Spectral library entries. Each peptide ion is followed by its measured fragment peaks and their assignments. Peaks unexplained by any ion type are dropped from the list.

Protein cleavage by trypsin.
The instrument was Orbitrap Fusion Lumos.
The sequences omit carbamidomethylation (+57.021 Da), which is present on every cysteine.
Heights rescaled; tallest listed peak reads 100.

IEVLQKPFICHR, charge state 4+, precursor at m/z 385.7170
101.07; 2 "Imm-Q"
102.05; 4 "Imm-E"
110.07; 2 "Imm-H"
120.08; 3 "Imm-F"
129.11; 1 "Imm-R"
133.04; 2 "Imm-C(cam)"
158.09; 2 "y1-NH3"
175.12; 33 "y1"
201.12; 19 "internal EV-CO"
211.11; 1 "internal EV-H2O"
215.14; 9 "a2"
217.13; 6 "internal PF-CO"
225.12; 3 "b2-H2O"
229.12; 3 "internal EV"
236.61; 1 "y3²⁺"
242.15; 7 "internal LQ"
243.13; 7 "b2"
245.13; 5 "internal PF"
295.15; 2 "y2-NH3"
298.10; 2 "internal CH"
312.18; 6 "y2"
324.19; 2 "b3-H2O"
342.20; 2 "b3"
455.18; 2 "y3-NH3"
472.21; 21 "y3"
568.27; 1 "y4-NH3"
585.29; 15 "y4"
599.83; 2 "y9²⁺"
655.30; 1 "internal PFICH"
732.36; 18 "y5"
812.39; 5 "y6-NH3"
829.41; 100 "y6"
957.51; 16 "y7"
1068.54; 7 "y8-NH3"
Probability correct: 99%

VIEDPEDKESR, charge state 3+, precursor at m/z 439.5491
102.05; 4 "Imm-E"
175.12; 5 "y1"
185.16; 26 "a2"
213.16; 4 "b2"
342.13; 7 "internal EDP"
391.19; 5 "y3"
519.29; 13 "y4"
634.31; 16 "y5"
745.35; 7 "y6-H2O"
763.36; 16 "y6"
842.40; 8 "y7-H2O"
860.41; 100 "y7"
975.44; 11 "y8"
1086.47; 7 "y9-H2O"
1104.48; 7 "y9"
Probability correct: 99%